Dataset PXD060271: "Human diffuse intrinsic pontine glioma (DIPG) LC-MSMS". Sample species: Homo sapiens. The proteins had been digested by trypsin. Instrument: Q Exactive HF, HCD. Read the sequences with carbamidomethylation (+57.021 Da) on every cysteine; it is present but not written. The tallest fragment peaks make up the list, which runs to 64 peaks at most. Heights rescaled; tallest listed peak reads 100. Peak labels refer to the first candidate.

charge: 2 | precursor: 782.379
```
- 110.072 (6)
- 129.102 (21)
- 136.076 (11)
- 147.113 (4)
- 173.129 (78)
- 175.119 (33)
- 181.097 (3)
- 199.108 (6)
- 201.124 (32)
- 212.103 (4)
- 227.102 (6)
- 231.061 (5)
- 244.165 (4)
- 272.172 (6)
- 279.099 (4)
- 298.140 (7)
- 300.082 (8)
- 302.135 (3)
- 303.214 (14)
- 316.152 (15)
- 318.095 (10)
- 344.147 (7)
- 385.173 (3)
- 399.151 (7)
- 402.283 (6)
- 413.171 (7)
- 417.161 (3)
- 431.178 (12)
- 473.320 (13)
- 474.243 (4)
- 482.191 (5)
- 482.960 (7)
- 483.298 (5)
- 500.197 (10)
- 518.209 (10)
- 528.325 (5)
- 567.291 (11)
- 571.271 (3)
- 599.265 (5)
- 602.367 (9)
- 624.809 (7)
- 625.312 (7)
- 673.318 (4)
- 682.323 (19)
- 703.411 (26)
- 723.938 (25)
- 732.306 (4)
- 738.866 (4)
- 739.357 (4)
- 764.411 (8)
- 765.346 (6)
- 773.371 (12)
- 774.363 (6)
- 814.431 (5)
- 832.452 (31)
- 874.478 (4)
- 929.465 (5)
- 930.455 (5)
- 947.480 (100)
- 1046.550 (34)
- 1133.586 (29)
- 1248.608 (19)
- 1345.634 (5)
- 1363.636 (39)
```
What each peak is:
m/z 175.119: y1+ +R
m/z 303.214: y2+ +K
m/z 402.283: y3+ +V
m/z 473.320: y4+ +A
m/z 602.367: y5+ +E
m/z 703.411: y6+ +T
m/z 832.452: y7+ +E
m/z 947.480: y8+ +D
m/z 474.243: y8++
m/z 1046.550: y9+ +V
m/z 1133.586: y10+ +S
m/z 567.291: y10++
m/z 1248.608: y11+ +D
m/z 624.809: y11++
m/z 1363.636: y12+ +D
m/z 682.323: y12++
m/z 738.866: y13++ +L
m/z 201.124: b2+ +SL
m/z 316.152: b3+ +D
m/z 431.178: b4+ +D
m/z 518.209: b5+ +S
m/z 732.306: b7+ +VD
m/z 929.465: y8-H2O+
m/z 930.455: y8-NH3+
m/z 1345.634: y12-H2O+
m/z 673.318: y12-H2O++
m/z 298.140: b3-H2O+
m/z 413.171: b4-H2O+
m/z 500.197: b5-H2O+
m/z 599.265: b6-H2O+
m/z 173.129: a2+
m/z 773.371: prec-H2O++
m/z 231.061: int(DD)
m/z 300.082: int(DDS-H2O)
m/z 302.135: int(DSV)
m/z 318.095: int(DDS)
m/z 344.147: int(LDD)
m/z 417.161: int(DDSV)
m/z 625.312: y11++ M+1
Top hit: SLDDSVDETEAVKR (0.99)
Modifications: none; Formula: C63H106N18O28; Bond coverage: 13 of 13; Protein match: Serrate RNA effector molecule homolog (SRRT, Q9BXP5); Location: 158-171; Measured neutral mass: 1562.743 Da; Peptide ends: one end was not made by the enzyme; Stretches of unproven order: none